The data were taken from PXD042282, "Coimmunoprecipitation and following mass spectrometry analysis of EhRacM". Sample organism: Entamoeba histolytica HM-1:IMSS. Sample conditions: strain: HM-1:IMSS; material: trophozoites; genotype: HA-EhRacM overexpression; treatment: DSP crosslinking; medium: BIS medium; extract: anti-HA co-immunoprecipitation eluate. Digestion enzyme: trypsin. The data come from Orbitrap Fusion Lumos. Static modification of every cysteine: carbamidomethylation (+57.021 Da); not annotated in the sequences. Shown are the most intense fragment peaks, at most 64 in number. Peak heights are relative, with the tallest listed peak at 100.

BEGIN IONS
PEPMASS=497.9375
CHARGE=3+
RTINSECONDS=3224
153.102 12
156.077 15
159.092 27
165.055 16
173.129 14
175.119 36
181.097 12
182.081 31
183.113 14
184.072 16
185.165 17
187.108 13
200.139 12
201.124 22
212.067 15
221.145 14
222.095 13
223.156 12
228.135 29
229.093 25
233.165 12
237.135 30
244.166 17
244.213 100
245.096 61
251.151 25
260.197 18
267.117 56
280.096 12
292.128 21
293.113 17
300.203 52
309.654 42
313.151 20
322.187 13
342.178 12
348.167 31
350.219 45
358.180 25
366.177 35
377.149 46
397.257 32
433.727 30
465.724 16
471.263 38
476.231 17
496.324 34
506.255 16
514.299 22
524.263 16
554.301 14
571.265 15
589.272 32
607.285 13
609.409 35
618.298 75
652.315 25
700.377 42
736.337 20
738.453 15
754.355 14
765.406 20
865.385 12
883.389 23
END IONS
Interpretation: EVHPGSFEIVHIK, probability 99%
Precursor mass error: +1.7 ppm
Bonds covered: 7 of 12
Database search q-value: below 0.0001
Measured neutral mass: 1490.791 Da
Residues whose order the peaks leave open: E1-H3, P4-S6, I12-K13
Peaks accounted for:
m/z 201.124: a2
m/z 260.197: y2
m/z 292.128: GSF internal
m/z 348.167: b3-H2O
m/z 350.219: IVH internal
m/z 366.177: b3
m/z 397.257: y3
m/z 496.324: y4
m/z 589.272: b6-H2O
m/z 607.285: b6
m/z 609.409: y5
m/z 736.337: b7-H2O
m/z 738.453: y6
m/z 754.355: b7
m/z 865.385: b8-H2O
m/z 883.389: b8